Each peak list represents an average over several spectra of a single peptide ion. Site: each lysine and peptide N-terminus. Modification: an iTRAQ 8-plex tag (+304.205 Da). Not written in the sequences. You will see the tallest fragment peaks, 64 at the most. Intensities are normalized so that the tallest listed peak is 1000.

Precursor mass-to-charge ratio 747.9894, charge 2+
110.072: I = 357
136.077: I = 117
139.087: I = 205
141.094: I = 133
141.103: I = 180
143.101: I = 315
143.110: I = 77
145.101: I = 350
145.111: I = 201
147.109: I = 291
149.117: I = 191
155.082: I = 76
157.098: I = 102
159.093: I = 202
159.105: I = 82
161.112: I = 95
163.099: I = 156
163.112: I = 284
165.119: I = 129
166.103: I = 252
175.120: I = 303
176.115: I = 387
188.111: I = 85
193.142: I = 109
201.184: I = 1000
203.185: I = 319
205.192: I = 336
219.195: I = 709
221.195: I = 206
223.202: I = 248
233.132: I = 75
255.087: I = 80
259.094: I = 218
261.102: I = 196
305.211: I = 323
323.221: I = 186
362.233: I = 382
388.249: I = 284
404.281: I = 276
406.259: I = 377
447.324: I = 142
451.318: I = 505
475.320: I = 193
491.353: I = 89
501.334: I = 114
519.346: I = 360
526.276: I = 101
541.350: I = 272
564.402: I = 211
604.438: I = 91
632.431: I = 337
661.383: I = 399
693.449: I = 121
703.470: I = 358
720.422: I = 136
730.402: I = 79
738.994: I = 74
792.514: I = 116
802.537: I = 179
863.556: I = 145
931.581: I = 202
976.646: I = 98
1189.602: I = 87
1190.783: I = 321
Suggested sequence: TLLAVEIK (confidence 0.99)
Modifications: only the fixed ones
Calculated monoisotopic mass: 1493.9642 Da
Intensity explained: 27%
Bond coverage: 7 of 7
From protein: Penicillin-binding protein activator LpoA (lpoA, P45464)
Protein's organism: Escherichia coli
Order not shown by the fragments: none
Interpreted peaks: whole tag (305.211), y4-NH3^2 (388.249), b1 (406.259), y1 (451.318), a2 (491.353), b2-H2O (501.334), b2 (519.346), y2 (564.402), a3 (604.438), b3 (632.431), y3 (693.449), b4 (703.470), precursor-H2O^2 (738.994), y4 (792.514), b5 (802.537), y5 (863.556), b6 (931.581), y6 (976.646)

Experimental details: Source organism: Escherichia coli. Precursor fragmentation: HCD.